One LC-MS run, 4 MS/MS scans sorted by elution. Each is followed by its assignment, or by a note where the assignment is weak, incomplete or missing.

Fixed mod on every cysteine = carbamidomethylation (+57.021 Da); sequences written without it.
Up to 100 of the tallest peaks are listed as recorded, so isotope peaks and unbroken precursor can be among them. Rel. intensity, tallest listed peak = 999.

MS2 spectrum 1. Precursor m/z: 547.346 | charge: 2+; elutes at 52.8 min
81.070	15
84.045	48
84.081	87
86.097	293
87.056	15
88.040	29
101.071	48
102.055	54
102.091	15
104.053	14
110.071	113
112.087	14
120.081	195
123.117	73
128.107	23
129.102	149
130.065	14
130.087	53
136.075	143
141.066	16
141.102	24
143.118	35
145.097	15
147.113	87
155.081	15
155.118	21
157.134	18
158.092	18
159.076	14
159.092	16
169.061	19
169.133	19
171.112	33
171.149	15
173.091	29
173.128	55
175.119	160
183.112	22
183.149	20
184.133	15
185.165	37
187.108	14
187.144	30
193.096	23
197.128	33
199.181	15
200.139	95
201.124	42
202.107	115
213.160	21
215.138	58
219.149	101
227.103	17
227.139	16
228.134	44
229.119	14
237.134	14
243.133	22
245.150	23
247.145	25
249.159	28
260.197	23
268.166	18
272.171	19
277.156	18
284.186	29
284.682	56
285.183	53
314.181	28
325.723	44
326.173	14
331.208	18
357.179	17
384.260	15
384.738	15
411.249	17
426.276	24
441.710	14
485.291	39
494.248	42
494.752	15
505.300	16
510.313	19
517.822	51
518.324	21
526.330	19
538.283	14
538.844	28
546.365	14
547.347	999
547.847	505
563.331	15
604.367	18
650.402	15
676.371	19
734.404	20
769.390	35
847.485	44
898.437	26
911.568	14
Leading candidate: (+26)-RGSPLLIGVR [low]
Annotated peaks: precursor++ 547.347 | precursor++ isotope 547.847 | imm L/I 86.097 | y1 175.119 | y3-NH3 314.181 | y1-NH3 158.092 | y3 331.208 | y7++ 384.260 | b6 650.402 | y9 911.568 | imm R-NH3 112.087

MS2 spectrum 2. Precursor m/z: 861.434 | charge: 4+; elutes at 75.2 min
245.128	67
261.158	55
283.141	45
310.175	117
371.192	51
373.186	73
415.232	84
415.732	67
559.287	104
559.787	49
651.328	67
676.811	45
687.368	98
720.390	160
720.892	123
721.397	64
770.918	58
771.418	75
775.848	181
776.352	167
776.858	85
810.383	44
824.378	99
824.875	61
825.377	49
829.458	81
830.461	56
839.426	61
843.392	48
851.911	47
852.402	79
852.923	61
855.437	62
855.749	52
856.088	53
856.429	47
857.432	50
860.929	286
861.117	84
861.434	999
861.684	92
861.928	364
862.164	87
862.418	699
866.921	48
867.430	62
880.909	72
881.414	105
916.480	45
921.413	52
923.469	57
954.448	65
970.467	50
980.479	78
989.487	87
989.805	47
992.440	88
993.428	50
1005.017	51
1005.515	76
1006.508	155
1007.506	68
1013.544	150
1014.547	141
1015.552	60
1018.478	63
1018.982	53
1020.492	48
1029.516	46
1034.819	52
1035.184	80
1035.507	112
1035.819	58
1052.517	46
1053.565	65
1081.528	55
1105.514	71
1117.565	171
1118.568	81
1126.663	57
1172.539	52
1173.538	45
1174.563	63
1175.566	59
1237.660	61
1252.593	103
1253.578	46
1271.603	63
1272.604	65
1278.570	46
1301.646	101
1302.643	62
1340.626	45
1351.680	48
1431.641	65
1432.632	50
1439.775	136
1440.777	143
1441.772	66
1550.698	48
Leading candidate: NIIHGSDSVESAEKEIHLW(ox)FKPEELIDYK [very low]; else NIIHGSDSVESAEKEIH(ox)LWFKPEELIDYK [very low]
Annotated peaks (first sequence): precursor++++ 861.434 | precursor++++ 2nd isotope 861.928 | y9-NH3 1117.565 | y8 1006.508 | y2 310.175 | y9-NH3++ 559.287 | y21-NH3++ 1301.646 | b8 824.378 | precursor++++ isotope 861.684 | y8-NH3 989.487 | y9-NH3 isotope 1118.568 | b18++ 980.479 | y8 isotope 1007.506 | y13++ 867.430 | b16++ 855.437 | b9 923.469 | b19++ 1081.528 | y26+++ 1034.819 | b8 isotope 825.377 | y9-NH3++ isotope 559.787 | b10 1052.517

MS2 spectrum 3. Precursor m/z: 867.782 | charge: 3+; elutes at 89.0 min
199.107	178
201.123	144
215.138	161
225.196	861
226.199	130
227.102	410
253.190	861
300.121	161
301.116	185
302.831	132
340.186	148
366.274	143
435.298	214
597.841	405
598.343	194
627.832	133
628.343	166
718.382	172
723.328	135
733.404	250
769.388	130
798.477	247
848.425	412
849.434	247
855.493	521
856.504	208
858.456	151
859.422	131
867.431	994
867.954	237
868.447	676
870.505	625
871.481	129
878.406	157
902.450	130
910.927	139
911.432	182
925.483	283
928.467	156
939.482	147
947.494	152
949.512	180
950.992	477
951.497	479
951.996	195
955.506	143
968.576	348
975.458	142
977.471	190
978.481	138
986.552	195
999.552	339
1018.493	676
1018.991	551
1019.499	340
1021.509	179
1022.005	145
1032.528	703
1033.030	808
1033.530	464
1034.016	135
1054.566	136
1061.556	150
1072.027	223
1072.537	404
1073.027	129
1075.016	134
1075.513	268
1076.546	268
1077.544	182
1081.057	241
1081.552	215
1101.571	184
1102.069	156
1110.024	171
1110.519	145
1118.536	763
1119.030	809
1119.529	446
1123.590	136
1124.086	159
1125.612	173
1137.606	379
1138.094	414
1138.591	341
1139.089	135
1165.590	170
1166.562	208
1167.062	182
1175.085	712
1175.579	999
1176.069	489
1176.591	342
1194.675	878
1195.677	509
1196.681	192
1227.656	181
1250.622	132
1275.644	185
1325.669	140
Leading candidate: (+26)-LLISLSQGNRDESTNVDMSLVQR [very low]
Annotated peaks: y21++ isotope 1175.579 | a2 225.196 | b2 253.190 | y20++ isotope 1119.030 | y20++ 1118.536 | y21++ 1175.085 | y18++ 1018.493 | y18++ isotope 1018.991 | y20++ 2nd isotope 1119.529 | y7 848.425 | y18++ 2nd isotope 1019.499 | y19++ isotope 1075.513 | y6 733.404 | y7 isotope 849.434 | b4-H2O 435.298 | y21-NH3++ 1166.562 | y16++ isotope 911.432 | y21-NH3++ isotope 1167.062 | y20-NH3++ 1110.024 | y8 947.494 | y9 1061.556 | y20-NH3++ isotope 1110.519 | b3 366.274 | y16++ 910.927 | y19++ 1075.016 | a2 isotope 226.199

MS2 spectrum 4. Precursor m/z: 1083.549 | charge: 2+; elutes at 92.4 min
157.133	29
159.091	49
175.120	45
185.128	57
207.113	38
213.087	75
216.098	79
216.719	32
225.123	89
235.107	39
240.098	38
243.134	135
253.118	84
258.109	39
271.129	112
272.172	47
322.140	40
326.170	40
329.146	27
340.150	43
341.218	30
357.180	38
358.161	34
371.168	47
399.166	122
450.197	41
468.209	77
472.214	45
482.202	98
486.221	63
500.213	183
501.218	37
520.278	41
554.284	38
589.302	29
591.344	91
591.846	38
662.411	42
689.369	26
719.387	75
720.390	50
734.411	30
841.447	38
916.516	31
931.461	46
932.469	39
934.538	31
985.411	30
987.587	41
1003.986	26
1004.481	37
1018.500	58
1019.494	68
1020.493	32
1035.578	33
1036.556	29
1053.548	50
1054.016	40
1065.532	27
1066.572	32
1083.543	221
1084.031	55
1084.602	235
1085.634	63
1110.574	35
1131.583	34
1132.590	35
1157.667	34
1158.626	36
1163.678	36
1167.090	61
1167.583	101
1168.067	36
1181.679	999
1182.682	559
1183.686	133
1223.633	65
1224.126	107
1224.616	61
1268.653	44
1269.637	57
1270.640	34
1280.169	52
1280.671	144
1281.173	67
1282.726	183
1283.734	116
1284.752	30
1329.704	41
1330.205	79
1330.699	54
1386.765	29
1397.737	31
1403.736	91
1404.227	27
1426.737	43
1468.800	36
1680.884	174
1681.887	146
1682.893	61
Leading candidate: (ac)-EVSQPDWTPPPEVTLSLTK [low]
Annotated peaks: y11 1181.679 | y11 isotope 1182.682 | y12 1282.726 | internal PDWT 500.213 | y15 1680.884 | y15 isotope 1681.887 | a2 243.134 | y11 2nd isotope 1183.686 | internal PDW 399.166 | y12 isotope 1283.734 | b2 271.129 | y11++ 591.344 | b2-H2O 253.118 | b4-H2O 468.209 | b4 486.221 | y15 2nd isotope 1682.893 | imm W 159.091 | b3-H2O 340.150 | y6 662.411 | y9 987.587 | internal PPPEV 520.278 | internal PEV 326.170 | y11++ isotope 591.846 | internal PDWT isotope 501.218 | y13 1468.800 | y11-H2O 1163.678 | b3 358.161

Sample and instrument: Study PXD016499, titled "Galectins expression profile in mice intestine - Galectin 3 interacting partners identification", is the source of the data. Organism(s): Mus musculus. Digestion of the proteins employed trypsin. The fragments were produced by HCD.